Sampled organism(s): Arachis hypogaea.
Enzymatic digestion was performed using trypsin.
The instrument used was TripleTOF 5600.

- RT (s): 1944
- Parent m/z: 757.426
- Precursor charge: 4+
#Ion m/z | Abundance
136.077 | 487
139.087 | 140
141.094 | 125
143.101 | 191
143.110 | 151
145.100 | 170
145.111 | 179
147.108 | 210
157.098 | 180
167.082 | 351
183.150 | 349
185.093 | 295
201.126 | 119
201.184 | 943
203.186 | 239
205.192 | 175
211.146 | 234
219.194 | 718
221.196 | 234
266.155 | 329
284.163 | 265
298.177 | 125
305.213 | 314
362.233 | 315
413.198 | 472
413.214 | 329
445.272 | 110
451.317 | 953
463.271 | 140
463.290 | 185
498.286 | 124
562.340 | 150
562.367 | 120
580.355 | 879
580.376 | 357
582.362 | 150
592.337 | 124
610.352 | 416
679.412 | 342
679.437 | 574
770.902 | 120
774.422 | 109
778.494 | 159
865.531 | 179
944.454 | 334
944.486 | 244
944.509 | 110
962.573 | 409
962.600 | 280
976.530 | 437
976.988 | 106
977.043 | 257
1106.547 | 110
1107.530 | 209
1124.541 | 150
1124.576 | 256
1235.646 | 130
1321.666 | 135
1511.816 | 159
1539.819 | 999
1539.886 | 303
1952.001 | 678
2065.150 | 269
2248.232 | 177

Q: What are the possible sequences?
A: (+304.21)-GTFYGNYK(+304.21)PLSDIPSVVEK(+304.21) (high, 99%)

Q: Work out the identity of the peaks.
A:
136.077 immonium Y
157.098 PS-28 internal
167.082 PS-18 internal
185.093 PS internal
298.177 PLS internal
305.213 cleaved tag
362.233 b1
445.272 b2-18
451.317 y1
463.290 b2
562.340 y2-18
580.355 y2
582.362 a3
592.337 b3-18
610.352 b3
679.437 y3
778.494 y4
865.531 y5
944.486 b6
962.573 y6
976.530 b12(2+)
1107.530 b7
1539.819 b8
1952.001 b12
2065.150 b13

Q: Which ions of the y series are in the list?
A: y1, y2, y3, y4, y5 and y6.

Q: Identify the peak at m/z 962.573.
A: That peak, m/z 962.573, is y6: the last 6 residues (PSVVEK), charge 1+.

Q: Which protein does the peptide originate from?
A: Alcohol dehydrogenase 1 (Ahy_B08g094338, A0A444Y8L6), residues 322 to 340.

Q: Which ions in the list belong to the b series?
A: b1, b2, b3, b6, b7, b8, b12 and b13.